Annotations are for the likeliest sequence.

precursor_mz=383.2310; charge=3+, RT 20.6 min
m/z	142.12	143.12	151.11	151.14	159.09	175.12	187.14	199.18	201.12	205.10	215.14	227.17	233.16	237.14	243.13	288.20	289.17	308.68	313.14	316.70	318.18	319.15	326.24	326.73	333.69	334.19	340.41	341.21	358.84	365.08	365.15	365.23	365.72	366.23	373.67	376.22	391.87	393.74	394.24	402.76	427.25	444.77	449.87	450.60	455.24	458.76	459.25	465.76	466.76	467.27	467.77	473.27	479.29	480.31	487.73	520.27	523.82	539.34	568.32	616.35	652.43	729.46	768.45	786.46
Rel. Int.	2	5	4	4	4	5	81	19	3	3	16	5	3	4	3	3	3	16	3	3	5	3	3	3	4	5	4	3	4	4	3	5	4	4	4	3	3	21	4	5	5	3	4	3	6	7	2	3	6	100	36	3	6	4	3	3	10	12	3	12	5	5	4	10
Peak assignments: 151.14 is y_1, 366.23 is y_3, 729.46 is y_6, 365.23 is y_6^2+, 393.74 is y_7^2+, 467.27 is y_8^2+, 523.82 is y_9^2+, 215.14 is b_2, 458.76 is y_8-17^2+, 187.14 is a_2, 201.12 is int LS, 205.10 is int FG, 318.18 is int LFG, 455.24 is int FGLH
Hits:
#1 TLFGLHLSQK(+4) - 98%
PTMs: a SILAC label on K10; Chemical formula: C53H82[2H]4N14O14; Precursor error: +1.1 ppm; Explained intensity: 50%; Bond coverage: 6 of 9; From protein: Bifunctional purine biosynthesis protein ATIC (ATIC, P31939); Location: 380-389; Neutral mass: 1146.671 Da

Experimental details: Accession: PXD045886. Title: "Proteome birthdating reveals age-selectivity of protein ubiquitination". Taxonomy: Homo sapiens. The digest was prepared with trypsin. MS instrument: Orbitrap Fusion Lumos | fragmentation: HCD.